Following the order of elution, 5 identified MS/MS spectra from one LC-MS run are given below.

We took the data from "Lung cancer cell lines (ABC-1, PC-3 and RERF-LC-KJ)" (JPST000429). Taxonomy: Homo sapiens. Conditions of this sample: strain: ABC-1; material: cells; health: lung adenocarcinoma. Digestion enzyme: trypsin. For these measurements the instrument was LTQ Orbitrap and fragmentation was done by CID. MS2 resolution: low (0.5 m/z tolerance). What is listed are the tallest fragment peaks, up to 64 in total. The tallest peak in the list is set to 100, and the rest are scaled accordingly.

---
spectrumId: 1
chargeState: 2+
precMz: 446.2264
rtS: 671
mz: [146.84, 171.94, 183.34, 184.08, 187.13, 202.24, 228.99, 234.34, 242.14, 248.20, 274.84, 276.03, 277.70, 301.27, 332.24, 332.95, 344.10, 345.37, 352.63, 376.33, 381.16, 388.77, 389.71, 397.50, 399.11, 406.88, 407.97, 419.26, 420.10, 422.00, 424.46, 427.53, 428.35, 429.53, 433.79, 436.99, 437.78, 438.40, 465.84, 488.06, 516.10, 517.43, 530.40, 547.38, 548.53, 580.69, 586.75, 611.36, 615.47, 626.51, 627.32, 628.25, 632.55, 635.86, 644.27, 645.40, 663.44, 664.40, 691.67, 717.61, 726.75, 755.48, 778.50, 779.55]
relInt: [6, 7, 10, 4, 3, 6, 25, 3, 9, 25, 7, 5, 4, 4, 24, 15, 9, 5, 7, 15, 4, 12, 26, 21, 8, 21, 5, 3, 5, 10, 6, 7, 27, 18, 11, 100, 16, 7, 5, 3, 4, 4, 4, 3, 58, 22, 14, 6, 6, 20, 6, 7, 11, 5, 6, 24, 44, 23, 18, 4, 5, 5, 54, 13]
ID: IDDGDKTK
ID confidence: firm
Also possible: none
Chemical formula: C36H62N10O16; Precursor error: +4.2 ppm; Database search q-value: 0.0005; Precursor neutral mass: 890.438 Da
Fragment assignments: y2 at 248.20 | y6++ at 332.24 | b3 at 344.10 | y3 at 376.33 | y7++ at 389.71 | parent-H2O++ at 436.99 | y5-H2O at 530.40 | y5 at 548.53 | b6 at 644.27 | y6-H2O at 645.40 | y6 at 663.44 | y6 iso1 at 664.40 | y7 at 778.50 | y7 iso1 at 779.55

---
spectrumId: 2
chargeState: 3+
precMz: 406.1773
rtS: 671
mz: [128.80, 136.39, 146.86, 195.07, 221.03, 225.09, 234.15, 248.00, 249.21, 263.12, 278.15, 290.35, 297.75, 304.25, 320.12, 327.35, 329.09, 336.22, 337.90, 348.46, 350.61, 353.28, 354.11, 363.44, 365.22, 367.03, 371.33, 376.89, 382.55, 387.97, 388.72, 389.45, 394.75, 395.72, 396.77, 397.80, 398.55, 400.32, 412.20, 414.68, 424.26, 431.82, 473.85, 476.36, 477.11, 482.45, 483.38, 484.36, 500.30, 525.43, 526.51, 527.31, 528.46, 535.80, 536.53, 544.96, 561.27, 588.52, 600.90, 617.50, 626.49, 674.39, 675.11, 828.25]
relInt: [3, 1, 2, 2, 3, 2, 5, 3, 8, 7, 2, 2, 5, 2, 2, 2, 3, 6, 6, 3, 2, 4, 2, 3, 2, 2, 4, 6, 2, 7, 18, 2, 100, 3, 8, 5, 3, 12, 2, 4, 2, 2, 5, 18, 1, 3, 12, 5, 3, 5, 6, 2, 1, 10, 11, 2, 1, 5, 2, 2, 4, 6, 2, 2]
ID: QHYNC[+71.0371]EHSK
ID confidence: good
Also possible: none
Precursor neutral mass: 1215.510 Da
Fragment assignments: y2 at 234.15 | b2-NH3 at 249.21 | y5++ at 337.90 | y3-H2O at 353.28 | y3 at 371.33 | y6++ at 394.75 | parent-H2O+++ at 400.32 | b3-NH3 at 412.20 | y7++ at 476.36 | b7-H2O++ or y4-NH3 at 483.38 | y4 at 500.30 | b8++ or y8-H2O++ at 535.80 | y5 at 674.39

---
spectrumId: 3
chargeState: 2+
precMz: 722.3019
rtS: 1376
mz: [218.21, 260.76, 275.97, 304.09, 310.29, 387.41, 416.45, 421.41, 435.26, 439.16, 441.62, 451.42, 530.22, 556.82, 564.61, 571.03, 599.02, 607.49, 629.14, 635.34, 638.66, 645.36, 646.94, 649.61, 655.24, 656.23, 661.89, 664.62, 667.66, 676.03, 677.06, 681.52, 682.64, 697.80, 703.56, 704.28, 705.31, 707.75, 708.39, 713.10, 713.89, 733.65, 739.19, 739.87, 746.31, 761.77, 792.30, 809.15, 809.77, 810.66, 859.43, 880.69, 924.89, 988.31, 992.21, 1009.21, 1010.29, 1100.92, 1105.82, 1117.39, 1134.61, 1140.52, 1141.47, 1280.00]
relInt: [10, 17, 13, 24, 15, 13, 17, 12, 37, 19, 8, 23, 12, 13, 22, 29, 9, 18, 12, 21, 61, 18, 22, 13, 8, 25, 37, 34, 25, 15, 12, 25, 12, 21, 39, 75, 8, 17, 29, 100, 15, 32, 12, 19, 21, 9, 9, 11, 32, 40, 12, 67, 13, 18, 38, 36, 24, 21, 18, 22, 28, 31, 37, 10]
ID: C[+71.0371]EMEAQNQEYK
ID confidence: good
Also possible: none
Precursor neutral mass: 1442.589 Da
Fragment assignments: b2 at 304.09 | y2 at 310.29 | y3-H2O at 421.41 | b3 at 435.26 | y3 at 439.16 | y9++ at 571.03 | b5 at 635.34 | y5 at 681.52 | y5 iso1 at 682.64 | parent-H2O++ at 713.10 | b6-NH3 at 746.31 | y6 at 809.77 | b7-H2O at 859.43 | y7 at 880.69 | b9 at 1134.61 | y9 at 1140.52

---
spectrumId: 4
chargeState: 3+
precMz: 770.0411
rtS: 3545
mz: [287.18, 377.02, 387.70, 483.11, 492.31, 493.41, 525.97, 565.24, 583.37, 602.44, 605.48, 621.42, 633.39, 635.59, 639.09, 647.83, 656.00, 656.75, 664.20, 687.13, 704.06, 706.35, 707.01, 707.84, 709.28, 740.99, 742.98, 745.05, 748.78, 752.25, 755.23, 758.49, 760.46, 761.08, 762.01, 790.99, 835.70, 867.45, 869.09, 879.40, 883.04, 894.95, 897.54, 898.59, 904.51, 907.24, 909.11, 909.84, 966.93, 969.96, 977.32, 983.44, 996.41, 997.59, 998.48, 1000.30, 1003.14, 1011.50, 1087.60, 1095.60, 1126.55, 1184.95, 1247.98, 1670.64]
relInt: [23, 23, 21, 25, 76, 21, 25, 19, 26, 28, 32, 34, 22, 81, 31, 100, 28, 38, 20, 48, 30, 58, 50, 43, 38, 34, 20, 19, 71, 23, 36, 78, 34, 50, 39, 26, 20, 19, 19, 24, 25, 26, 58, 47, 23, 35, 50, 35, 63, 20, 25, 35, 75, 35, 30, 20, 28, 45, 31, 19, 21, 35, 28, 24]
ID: SAKPVGPEDMGATAVYELDTEK
ID confidence: good
Also possible: none
Chemical formula: C99H158N24O37S; Precursor error: +3.2 ppm; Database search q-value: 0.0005; Precursor neutral mass: 2307.101 Da
Fragment assignments: b3 at 287.18 | y3 at 377.02 | b5 at 483.11 | y4 at 492.31 | y4 iso1 at 493.41 | y5 at 605.48 | b13++ at 621.42 | b14++ at 656.75 | b15++ at 706.35 | y7-H2O at 879.40 | y7 at 897.54 | y17-H2O++ at 904.51 | b18++ at 909.11 | b19++ at 966.93 | y8 at 996.41 | y8 iso1 at 997.59 | y19++ at 1011.50

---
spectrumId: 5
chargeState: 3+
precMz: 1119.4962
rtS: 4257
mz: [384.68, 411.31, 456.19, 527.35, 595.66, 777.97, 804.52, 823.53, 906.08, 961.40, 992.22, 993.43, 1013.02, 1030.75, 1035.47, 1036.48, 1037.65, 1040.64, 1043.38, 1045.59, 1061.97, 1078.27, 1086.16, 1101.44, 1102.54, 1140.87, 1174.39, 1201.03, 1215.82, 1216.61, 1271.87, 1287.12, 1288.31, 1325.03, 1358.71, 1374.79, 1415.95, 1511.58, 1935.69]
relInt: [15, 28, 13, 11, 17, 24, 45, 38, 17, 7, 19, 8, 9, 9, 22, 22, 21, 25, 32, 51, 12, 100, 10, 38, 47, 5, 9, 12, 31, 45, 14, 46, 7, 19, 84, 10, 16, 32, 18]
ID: [+42.0106]-AAAEAANC[+71.0371]IMEVSC[+71.0371]GQAESSEKPNAEDMTSK
ID confidence: good
Also possible: none
Precursor neutral mass: 3355.467 Da
Fragment assignments: b4 at 384.68 | y24+++ at 906.08 | y26-H2O+++ at 961.40 | y9 at 992.22 | y19++ at 1035.47 | b22-NH3++ or b22-H2O++ at 1174.39 | y23++ at 1271.87 | b12 at 1287.12 | y24++ at 1358.71 | y25++ at 1415.95 | b28++ at 1511.58